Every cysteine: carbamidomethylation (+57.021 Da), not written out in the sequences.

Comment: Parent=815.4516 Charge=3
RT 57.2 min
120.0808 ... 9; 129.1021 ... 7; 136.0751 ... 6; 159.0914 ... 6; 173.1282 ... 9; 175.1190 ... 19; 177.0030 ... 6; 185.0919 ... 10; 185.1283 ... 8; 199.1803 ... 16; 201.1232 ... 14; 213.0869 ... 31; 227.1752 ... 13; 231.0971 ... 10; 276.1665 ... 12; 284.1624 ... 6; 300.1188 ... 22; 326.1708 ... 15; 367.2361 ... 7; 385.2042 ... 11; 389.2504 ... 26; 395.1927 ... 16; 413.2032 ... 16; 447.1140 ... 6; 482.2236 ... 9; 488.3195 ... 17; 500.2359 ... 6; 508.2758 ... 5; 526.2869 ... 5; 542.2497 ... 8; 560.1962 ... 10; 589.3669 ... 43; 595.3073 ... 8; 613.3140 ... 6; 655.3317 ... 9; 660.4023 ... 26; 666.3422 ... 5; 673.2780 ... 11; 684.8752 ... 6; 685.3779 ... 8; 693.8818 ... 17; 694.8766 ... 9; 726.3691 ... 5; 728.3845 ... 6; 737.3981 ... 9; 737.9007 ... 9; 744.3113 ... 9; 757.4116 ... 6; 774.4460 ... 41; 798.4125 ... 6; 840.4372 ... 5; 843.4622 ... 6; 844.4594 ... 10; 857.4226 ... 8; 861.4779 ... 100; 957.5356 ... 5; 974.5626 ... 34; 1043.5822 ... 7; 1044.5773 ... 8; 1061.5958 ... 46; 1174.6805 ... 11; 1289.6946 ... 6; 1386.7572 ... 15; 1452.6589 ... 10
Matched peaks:
m/z 861.48: y8
m/z 1061.60: y10
m/z 589.37: y5
m/z 774.45: y7
m/z 974.56: y9
m/z 213.09: int. PD
m/z 389.25: y3
m/z 660.40: y6
m/z 300.12: int. SPD
m/z 175.12: y1
m/z 488.32: y4
m/z 693.88: y13++
m/z 413.20: int. LSPD
m/z 199.18: int. LL-CO
m/z 326.17: int. PDL
m/z 1386.76: y13
m/z 201.12: int. LS
m/z 227.18: int. LL
m/z 276.17: y2
m/z 1174.68: y11
m/z 185.09: int. SP
m/z 844.46: y8-NH3
m/z 173.13: int. LS-CO
m/z 737.90: y14++ M+1
m/z 737.40: y14++
m/z 185.13: int. LA
m/z 1044.58: y10-NH3
m/z 685.38: y13-H2O++ M+1
m/z 1043.58: y10-H2O
m/z 1289.69: y12
m/z 159.09: immonium W
m/z 684.88: y13-H2O++
m/z 843.46: y8-H2O
m/z 957.54: y9-NH3
m/z 840.44: b7-H2O
m/z 526.29: int. PDLSL
Putative peptide: LCTWLLALSPDLSLSNATVLTR
Confidence: 90%
Formula: C109H182N28O33S
Theoretical neutral mass: 2443.3145 Da
Mass error: +7.6 ppm
Intensity explained: 75%
Cleavages seen: 14 of 21
Protein: Fanconi anemia group E protein (FANCE, Q9HB96)
Location: 344-365
Protein's organism: Homo sapiens
Order not fixed by the main ion series: L1-L8

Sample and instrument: The analysed material came from Homo sapiens. Digest: trypsin. Fragmentation by HCD.